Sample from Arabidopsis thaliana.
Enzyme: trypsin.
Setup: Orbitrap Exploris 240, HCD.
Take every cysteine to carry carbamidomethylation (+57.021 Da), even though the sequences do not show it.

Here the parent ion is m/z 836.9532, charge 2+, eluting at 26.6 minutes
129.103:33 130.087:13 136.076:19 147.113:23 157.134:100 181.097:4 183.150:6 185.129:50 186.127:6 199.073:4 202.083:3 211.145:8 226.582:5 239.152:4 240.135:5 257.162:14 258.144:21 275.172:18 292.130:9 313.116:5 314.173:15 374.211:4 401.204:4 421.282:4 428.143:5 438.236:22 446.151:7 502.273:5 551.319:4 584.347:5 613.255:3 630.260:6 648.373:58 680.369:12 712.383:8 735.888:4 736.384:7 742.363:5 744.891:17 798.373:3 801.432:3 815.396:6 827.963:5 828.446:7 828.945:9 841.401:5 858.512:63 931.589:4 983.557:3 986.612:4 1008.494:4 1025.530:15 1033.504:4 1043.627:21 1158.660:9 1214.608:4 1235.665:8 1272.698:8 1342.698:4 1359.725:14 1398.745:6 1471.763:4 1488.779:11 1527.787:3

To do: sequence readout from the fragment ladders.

The precursor at m/z 836.9532, charge 2+, has a neutral mass of 1671.892 Da.

y fragments, read from the C-terminus, starting with one water and one proton (19.018):
y1 147.113: +128.095 = K
y2 275.172: +128.059 = Q
y3 438.236: +163.064 = Y
y4 551.319: +113.083 = L/I
y5 648.373: +97.054 = P
y7 858.512: +210.139 = a gap that may be L/I + P (this step gives no order)
y8 986.612: +128.100 = K
y9 1043.627: +57.015 = G
y10 1158.660: +115.033 = D
y11 1272.698: +114.038 = N
y12 1359.725: +87.027 = S
y13 1488.779: +129.054 = E
The gap from the last y ion to the whole peptide (MH+) is 184.12, which corresponds to a gap that may be A + L/I (this step gives no order)

The b-ion series, read from the N-terminus, with a start of 1.007 (one proton):
b2 185.129: +184.122 = a gap that may be A + L/I (this step gives no order)
b3 314.173: +129.044 = E
b4 401.204: +87.031 = S
b? 815.396: +414.192 = an unassigned stretch
b? 1025.530: +210.134 = a gap that may be L/I + P (this step gives no order)
b? 1235.665: +210.135 = a gap that may be L/I + P (this step gives no order)
Last b ion to MH+ minus water: 419.22 = an unassigned stretch

What the steps support is [184.122]ESNDGK[210.134]PLYQK; they leave the rest open. L = Leu or Ile.

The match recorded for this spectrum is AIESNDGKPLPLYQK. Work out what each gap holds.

184.122 = AI (calculated 184.121)
210.134 = PL (calculated 210.137)
Calculated mass 1671.883 Da; observed 1671.892 Da.

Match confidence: 0.99
Annotated peaks: 157.134: a2; 858.512: y7; 648.373: y5; 185.129: b2; 129.103: y1-H2O; 147.113: y1; 438.236: y3; 258.144: y2-NH3; 1043.627: y9; 136.076: imm(Y); 275.172: y2; 744.891: y13++; 314.173: b3; 1025.530: b10; 257.162: y2-H2O; 1359.725: y12; 130.087: y1-NH3; 680.369: y12++; 1488.779: y13; 292.130: YQ internal; 1158.660: y10; 828.945: p-NH3++ isotope; 1235.665: b12; 211.145: PL internal; 1272.698: y11; 446.151: ESND internal; 736.384: y13-NH3++; 828.446: p-NH3++; 183.150: PL-CO internal; 815.396: b8; 584.347: PLPLY internal; 735.888: y13-H2O++; 374.211: PLY internal; 986.612: y8; 1342.698: y12-NH3; 1008.494: b10-NH3; 401.204: b4; 421.282: PLPL internal; 551.319: y4; 202.083: SN internal; 801.432: y14++; 798.373: b8-NH3